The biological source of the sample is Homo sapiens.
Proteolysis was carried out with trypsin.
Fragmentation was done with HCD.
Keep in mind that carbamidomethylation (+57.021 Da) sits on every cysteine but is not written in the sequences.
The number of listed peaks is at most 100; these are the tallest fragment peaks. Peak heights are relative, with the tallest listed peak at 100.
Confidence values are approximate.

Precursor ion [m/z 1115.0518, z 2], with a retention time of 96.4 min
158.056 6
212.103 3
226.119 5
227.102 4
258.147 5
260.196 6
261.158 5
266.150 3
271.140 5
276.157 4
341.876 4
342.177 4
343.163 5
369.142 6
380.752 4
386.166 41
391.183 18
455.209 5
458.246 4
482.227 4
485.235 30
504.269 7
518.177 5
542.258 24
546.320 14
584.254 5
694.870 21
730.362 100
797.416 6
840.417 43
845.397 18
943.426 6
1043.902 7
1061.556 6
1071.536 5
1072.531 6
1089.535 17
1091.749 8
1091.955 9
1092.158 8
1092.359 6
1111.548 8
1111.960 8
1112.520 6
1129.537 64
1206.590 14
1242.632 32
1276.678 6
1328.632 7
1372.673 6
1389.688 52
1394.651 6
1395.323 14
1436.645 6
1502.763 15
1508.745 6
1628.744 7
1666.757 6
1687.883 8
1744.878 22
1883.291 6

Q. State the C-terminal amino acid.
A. K (lysine).

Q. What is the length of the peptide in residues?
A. It contains 20 residues.

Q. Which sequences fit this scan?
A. [Carbamyl]-NLDVGANIFIGNLDPEIDEK
Match probability: 0.99
Could also be: none

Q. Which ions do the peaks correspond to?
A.
158.056 b1
227.102 internal PE
258.147 y2-H2O
271.140 b2
276.157 y2
342.177 internal VGAN
343.163 internal NLD
369.142 b3-NH3
386.166 b3
391.183 y3
485.235 b4
504.269 y4
542.258 b5
584.254 internal PEIDE
730.362 y6
840.417 b8
845.397 y7
1072.531 y9
1111.548 y10-H2O
1112.520 y10-NH3
1129.537 y10
1242.632 y11
1372.673 y12-NH3
1389.688 y12
1502.763 y13
1687.883 y15
1744.878 y16

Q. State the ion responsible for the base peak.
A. Peak at m/z 730.362, assigned y6: the last 6 residues (PEIDEK), charge 1+.

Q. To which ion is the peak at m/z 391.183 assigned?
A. The signal at m/z 391.183 corresponds to y3, namely the last 3 residues (DEK), charge 1+.